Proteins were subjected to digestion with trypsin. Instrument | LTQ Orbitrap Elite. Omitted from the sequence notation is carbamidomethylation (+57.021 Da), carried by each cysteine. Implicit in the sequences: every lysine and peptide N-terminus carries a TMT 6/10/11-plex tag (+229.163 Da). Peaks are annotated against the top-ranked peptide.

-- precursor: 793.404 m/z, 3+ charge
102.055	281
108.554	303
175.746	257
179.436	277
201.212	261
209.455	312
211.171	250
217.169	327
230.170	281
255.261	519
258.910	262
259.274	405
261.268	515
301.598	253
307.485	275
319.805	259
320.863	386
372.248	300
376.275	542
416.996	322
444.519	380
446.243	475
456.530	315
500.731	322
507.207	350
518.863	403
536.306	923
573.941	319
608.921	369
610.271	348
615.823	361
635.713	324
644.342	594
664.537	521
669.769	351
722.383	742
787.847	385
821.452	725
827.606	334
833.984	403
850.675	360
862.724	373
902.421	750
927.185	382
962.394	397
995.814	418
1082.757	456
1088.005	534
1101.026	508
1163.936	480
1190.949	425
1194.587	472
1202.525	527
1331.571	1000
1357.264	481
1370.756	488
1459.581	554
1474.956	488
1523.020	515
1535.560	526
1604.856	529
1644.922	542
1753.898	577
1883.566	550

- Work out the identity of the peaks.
  - 376.275: y(1)
- 536.306: y(2)
- 722.383: y(3)
- 821.452: y(4)
- 446.243: b(2)
- 644.342: b(4)
- 902.421: b(6)
- 1202.525: b(9)
- 1331.571: b(10)
- 102.055: immonium E
- 230.170: intact tag

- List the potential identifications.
  1. SEPTEEANDELIVWCK | 99%